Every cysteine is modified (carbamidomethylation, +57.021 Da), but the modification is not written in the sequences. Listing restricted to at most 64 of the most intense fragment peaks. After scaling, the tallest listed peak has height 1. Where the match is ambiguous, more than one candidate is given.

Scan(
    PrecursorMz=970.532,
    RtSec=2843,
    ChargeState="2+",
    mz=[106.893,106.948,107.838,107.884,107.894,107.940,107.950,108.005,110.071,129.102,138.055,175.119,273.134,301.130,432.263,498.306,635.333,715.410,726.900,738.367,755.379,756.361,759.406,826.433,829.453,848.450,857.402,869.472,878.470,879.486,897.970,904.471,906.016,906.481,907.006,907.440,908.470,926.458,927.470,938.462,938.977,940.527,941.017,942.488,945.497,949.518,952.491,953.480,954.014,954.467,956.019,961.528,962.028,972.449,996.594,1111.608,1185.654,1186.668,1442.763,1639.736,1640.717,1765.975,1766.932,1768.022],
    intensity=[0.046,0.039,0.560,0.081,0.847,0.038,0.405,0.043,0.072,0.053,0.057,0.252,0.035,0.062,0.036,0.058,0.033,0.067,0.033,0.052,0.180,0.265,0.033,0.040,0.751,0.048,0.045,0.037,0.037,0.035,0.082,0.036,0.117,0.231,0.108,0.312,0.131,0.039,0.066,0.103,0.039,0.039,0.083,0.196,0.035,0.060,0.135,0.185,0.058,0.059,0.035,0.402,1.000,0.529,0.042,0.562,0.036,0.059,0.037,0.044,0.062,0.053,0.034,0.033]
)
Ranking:
1) EVIRQELKDNPSAVSVR (probable, 90%)
Mods: none; Molecular formula: C82H142N26O28; Theoretical neutral mass: 1939.0487 Da; Intensity explained: 38%; Cleavages seen: 7 of 16; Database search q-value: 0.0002; Residues whose order the peaks leave open: V2-R4, Q5-E6, L7-K8, P11-V16
Interpreted peaks: 175.12 is y1; 498.31 is b4; 715.41 is y7; 738.37 is b6-NH3; 829.45 is y8; 906.02 is y16++; 926.46 is y9-H2O; 927.47 is y9-NH3; 961.53 is p-H2O++; 962.03 is p-NH3++; 996.59 is b8; 1111.61 is b9; 1185.65 is y11; 1442.76 is y13; 1765.98 is b16

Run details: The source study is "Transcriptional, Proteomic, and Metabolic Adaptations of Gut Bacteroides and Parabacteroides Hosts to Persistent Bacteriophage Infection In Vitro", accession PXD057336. Protein digestion was performed with trypsin. Data were collected with HCD fragmentation on Orbitrap Exploris 480.